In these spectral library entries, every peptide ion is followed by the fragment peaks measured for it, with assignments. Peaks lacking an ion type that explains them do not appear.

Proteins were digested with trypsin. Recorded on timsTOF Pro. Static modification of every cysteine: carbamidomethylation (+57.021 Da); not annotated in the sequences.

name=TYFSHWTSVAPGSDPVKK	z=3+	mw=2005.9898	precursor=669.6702
mz:325.22 ab:3 <internal PVK> | mz:357.14 ab:11 <internal PGSD> | mz:411.18 ab:3 <internal SHW> | mz:471.33 ab:24 <y4> | mz:553.26 ab:7 <internal PGSDPV>
mz:608.28 ab:3 <a5> | mz:618.26 ab:4 <b5-H2O> | mz:636.27 ab:8 <b5> | mz:673.38 ab:6 <y6> | mz:712.39 ab:3 <y7-H2O>
mz:730.41 ab:22 <y7> | mz:794.36 ab:3 <a6> | mz:809.45 ab:6 <y8-H2O> | mz:822.35 ab:12 <b6> | mz:827.46 ab:100 <y8>
mz:898.50 ab:15 <y9> | mz:923.40 ab:6 <b7> | mz:992.42 ab:24 <b8-H2O> | mz:1010.43 ab:14 <b8> | mz:1091.49 ab:7 <b9-H2O>
mz:1109.50 ab:10 <b9> | mz:1180.54 ab:8 <b10>
Probability: 99%

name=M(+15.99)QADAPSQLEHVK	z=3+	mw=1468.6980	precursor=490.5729
mz:248.11 ab:39 <a2> | mz:347.14 ab:100 <b3> | mz:366.17 ab:39 <internal EHV> | mz:377.22 ab:46 <y6++> | mz:462.16 ab:60 <b4>
mz:512.28 ab:46 <y4> | mz:625.37 ab:47 <y5> | mz:736.40 ab:42 <y6-NH3> | mz:840.46 ab:59 <y7>
Probability: 99%

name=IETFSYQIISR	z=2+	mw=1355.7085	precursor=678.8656
mz:215.14 ab:3 <a2> | mz:243.13 ab:6 <b2> | mz:262.15 ab:5 <y2> | mz:326.17 ab:8 <b3-H2O> | mz:344.18 ab:8 <b3>
mz:375.23 ab:10 <y3> | mz:488.32 ab:14 <y4> | mz:599.35 ab:4 <y5-NH3> | mz:616.38 ab:33 <y5> | mz:779.44 ab:39 <y6>
mz:848.46 ab:5 <y7-H2O> | mz:849.45 ab:4 <y7-NH3> | mz:851.39 ab:3 <b7-H2O> | mz:866.47 ab:100 <y7> | mz:995.53 ab:4 <y8-H2O>
mz:1013.54 ab:50 <y8> | mz:1096.58 ab:13 <y9-H2O> | mz:1114.59 ab:77 <y9> | mz:1225.62 ab:4 <y10-H2O> | mz:1243.63 ab:19 <y10>
Probability: 99%